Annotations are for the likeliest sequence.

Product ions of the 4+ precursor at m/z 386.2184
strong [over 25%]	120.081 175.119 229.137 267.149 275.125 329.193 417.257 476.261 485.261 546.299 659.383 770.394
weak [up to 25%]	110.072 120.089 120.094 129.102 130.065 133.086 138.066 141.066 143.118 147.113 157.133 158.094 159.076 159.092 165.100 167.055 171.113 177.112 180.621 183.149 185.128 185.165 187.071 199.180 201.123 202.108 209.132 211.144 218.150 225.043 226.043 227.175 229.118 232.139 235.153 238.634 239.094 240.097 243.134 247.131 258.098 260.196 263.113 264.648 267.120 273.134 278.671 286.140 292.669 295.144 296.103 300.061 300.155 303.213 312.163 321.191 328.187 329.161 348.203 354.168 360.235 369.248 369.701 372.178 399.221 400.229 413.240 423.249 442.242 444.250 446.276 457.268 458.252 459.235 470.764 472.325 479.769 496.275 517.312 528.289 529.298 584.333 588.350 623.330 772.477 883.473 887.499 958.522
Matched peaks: 110.072 -> imm H, 138.066 -> b2++, 158.094 -> y1-NH3, 175.119 -> y1, 180.621 -> y3++, 209.132 -> y4++, 243.134 -> b4++, 247.131 -> a2, 264.648 -> y5-H2O++, 275.125 -> b2, 286.140 -> int. VAD, 292.669 -> b5++, 300.155 -> int. ADL, 303.213 -> y2, 321.191 -> y6-H2O++, 328.187 -> b6++, 348.203 -> int. HPL, 354.168 -> b3-H2O, 360.235 -> y3, 372.178 -> b3, 399.221 -> int. LVAD, 400.229 -> y4-NH3, 413.240 -> int. ADLL, 417.257 -> y4, 423.249 -> y12+++, 442.242 -> b8++, 444.250 -> y8++, 457.268 -> a4, 470.764 -> y9-H2O++, 479.769 -> y9++, 485.261 -> b4, 496.275 -> int. PLVAD, 528.289 -> y5-H2O, 529.298 -> y10++, 546.299 -> y5, 584.333 -> b5, 659.383 -> y6, 770.394 -> b7, 883.473 -> b8, 887.499 -> y8, 958.522 -> y9
ID: HHPLVADLLEGGKR - 99%
Backbone bonds with an ion: 12 of 13; Residues the ladder does not order: none

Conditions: Derived from Paracoccus denitrificans SD1. The sample: material: cells. The protease here was trypsin. For these measurements the instrument was Orbitrap Exploris 480 and fragmentation was done by HCD.